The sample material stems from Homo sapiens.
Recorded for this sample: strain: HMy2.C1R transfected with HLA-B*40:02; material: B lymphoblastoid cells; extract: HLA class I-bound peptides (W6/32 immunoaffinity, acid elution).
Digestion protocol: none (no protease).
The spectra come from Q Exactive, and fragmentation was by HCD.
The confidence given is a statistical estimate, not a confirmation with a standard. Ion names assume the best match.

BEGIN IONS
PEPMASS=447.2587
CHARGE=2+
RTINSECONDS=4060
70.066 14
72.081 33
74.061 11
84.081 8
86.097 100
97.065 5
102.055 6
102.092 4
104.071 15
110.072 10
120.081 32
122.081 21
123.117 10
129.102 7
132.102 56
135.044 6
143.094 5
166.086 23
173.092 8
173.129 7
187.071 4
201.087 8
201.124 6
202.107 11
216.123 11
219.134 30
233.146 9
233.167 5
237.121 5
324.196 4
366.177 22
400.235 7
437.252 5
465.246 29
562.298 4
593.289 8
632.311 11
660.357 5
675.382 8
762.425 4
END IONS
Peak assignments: 70.066 is P immonium; 72.081 is V immonium; 86.097 is L/I immonium; 102.055 is E immonium; 110.072 is H immonium; 132.102 is y1; 201.124 is a2; 219.134 is y2; 324.196 is y6-H2O²⁺; 366.177 is b3; 437.252 is a4; 465.246 is b4; 562.298 is b5; 675.382 is b6
Top candidate: VEHVPLSL
Certainty: 0.98
Modifications: none | Molecular formula: C41H68N10O12 | Theoretical neutral mass: 892.5018 Da | Error: +1.2 ppm | Bond coverage: 5 of 7 | Source protein: Proteasome subunit beta type-1 (PSMB1, P20618) | Position in protein: 189-196 | Neutral mass: 892.503 Da | Residues the ladder does not order: V1-H3